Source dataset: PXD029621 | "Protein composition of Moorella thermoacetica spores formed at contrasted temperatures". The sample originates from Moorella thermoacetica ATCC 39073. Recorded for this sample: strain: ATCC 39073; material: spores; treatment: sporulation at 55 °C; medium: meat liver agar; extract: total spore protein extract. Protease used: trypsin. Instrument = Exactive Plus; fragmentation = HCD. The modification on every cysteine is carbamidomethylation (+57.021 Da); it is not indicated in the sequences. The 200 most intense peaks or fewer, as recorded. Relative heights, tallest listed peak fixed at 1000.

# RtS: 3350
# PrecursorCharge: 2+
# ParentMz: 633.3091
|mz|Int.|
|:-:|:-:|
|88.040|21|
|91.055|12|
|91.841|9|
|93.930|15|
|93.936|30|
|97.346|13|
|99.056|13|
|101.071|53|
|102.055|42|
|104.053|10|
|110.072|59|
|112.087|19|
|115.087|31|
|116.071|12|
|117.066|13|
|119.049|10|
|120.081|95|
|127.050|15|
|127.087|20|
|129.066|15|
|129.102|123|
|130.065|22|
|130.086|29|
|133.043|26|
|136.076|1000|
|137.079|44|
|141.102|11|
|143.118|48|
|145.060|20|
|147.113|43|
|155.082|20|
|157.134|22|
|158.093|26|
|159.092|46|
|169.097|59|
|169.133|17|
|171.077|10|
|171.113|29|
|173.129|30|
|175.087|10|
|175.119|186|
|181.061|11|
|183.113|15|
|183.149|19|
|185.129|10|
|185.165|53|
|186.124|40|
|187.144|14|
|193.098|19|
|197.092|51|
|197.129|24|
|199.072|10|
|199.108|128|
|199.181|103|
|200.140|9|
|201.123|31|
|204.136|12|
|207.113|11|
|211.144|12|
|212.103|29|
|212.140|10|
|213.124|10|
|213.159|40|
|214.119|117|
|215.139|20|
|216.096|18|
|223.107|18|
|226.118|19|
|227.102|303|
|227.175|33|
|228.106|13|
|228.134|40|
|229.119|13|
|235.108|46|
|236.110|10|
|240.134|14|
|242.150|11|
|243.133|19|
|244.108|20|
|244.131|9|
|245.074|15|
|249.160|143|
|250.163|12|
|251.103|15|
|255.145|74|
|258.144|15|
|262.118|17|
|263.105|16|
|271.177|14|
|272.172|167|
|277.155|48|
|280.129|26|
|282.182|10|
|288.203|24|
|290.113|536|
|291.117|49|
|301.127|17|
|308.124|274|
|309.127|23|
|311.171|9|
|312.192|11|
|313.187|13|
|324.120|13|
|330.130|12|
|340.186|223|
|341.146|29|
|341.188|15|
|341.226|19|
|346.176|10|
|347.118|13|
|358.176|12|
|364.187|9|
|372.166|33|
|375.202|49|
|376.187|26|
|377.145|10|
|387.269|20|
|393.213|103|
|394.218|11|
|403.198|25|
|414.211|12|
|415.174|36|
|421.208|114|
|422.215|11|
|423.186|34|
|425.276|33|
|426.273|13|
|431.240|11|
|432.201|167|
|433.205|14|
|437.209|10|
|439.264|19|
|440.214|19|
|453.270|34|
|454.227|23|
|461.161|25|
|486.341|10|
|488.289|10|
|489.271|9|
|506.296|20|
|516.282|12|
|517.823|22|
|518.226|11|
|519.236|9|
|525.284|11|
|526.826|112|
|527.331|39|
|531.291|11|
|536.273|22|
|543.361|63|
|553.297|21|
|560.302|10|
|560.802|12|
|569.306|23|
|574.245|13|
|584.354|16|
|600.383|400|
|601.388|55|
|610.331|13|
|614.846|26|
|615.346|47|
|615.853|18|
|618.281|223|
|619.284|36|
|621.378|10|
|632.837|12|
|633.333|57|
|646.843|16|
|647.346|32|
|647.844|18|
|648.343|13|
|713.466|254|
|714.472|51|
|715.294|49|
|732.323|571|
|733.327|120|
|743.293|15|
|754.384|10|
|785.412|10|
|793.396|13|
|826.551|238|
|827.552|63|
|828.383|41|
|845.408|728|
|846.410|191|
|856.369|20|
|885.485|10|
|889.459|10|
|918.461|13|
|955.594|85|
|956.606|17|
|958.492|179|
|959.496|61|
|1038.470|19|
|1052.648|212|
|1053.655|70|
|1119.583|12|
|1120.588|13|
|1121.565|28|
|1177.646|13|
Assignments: 136.076: imm. Y, 845.408: y6, 732.323: y5, 290.113: b3-H2O, 308.124: b3, 618.281: y4, 846.410: y6 13C, 175.119: y1, 958.492: y7, 432.201: y3, 272.172: y2, 249.160: YI-CO internal, 733.327: y5 13C, 421.208: b4, 393.213: a4, 199.181: II-CO internal, 255.145: y2-NH3, 959.496: y7 13C, 715.294: y5-NH3, 291.117: b3-H2O 13C, 277.155: YI internal, 159.092: imm. W, 137.079: imm. Y 13C, 828.383: y6-NH3, 228.134: IN internal, 619.284: y4 13C, 415.174: y3-NH3, 227.175: II internal, 1121.565: y8, 280.129: a3, 158.093: y1-NH3, 133.043: imm. C(cam), 461.161: NWC internal, 403.198: b4-H2O, 309.127: b3 13C, 145.060: b2, 112.087: imm. R-NH3, 223.107: SY-CO internal, 301.127: NW internal, 127.050: b2-H2O, 251.103: SY internal, 433.205: y3 13C, 117.066: a2, 574.245: INWC internal, 347.118: WC internal, 250.163: YI-CO internal 13C, 516.282: b5-H2O, 414.211: INW internal, 422.215: b4 13C, 394.218: a4 13C, 346.176: SYI-H2O internal, 200.140: IN-CO internal, 364.187: SYI internal
Putative IDs: {"GSYIINWCPR": "99%"}
Modifications: only the fixed ones; Elemental formula: C57H84N16O15S; Calculated monoisotopic mass: 1264.6023 Da; Share of listed intensity explained: 53%; Backbone bonds with an ion: 8 of 9; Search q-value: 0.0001
Probable second peptide in the scan: VNPELIGGVVIR (2+, m/z 633.38): 214.119: b2, 288.203: y2, 311.171: b3, 387.269: y3, 440.214: b4, 486.341: y4, 543.361: y5, 553.297: b5, 600.383: y6, 713.466: y7, 826.551: y8, 955.594: y9, 1052.648: y10